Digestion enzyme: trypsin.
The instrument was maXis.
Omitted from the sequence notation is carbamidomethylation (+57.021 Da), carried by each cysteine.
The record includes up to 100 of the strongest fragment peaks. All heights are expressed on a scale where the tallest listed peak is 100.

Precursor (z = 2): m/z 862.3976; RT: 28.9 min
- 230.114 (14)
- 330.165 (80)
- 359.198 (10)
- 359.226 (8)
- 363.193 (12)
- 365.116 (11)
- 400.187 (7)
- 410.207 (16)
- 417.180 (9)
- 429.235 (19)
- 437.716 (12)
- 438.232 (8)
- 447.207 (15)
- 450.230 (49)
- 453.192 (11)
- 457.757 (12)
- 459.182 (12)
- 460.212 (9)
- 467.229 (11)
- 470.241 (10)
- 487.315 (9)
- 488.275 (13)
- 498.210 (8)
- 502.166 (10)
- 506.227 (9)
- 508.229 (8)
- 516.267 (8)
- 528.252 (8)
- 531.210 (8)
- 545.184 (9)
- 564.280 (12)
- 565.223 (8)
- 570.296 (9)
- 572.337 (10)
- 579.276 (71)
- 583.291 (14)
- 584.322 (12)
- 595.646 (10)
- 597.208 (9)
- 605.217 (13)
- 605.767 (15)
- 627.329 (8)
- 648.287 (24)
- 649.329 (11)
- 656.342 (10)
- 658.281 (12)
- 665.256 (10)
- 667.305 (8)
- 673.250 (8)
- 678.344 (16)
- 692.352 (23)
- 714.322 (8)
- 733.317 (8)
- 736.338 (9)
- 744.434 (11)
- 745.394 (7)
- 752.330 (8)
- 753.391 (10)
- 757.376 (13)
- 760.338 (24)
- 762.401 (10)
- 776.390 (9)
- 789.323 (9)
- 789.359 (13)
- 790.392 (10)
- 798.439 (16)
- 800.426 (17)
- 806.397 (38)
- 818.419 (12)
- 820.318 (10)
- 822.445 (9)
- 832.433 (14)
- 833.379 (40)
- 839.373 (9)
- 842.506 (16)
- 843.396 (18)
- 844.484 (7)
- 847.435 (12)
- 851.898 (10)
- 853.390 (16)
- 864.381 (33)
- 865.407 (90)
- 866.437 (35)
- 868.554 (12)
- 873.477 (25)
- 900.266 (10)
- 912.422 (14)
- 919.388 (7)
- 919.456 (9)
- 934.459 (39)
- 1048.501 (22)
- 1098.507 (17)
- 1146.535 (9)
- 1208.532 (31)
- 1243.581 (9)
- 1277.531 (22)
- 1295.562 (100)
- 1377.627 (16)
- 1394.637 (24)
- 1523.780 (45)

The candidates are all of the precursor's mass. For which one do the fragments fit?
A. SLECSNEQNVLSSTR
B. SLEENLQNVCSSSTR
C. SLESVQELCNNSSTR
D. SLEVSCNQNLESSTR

SLEVSCNQNLESSTR (D).

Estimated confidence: 0.99
Assigned peaks: [(1295.56, "y11"), (330.17, "b3"), (579.28, "y5"), (450.23, "y4"), (934.46, "y8"), (806.40, "y7"), (1208.53, "y10"), (1394.64, "y12"), (648.29, "y11^2"), (692.35, "y6"), (1048.50, "y9"), (429.24, "b4"), (853.39, "parent-H2O^2"), (658.28, "b6-H2O"), (516.27, "b5")]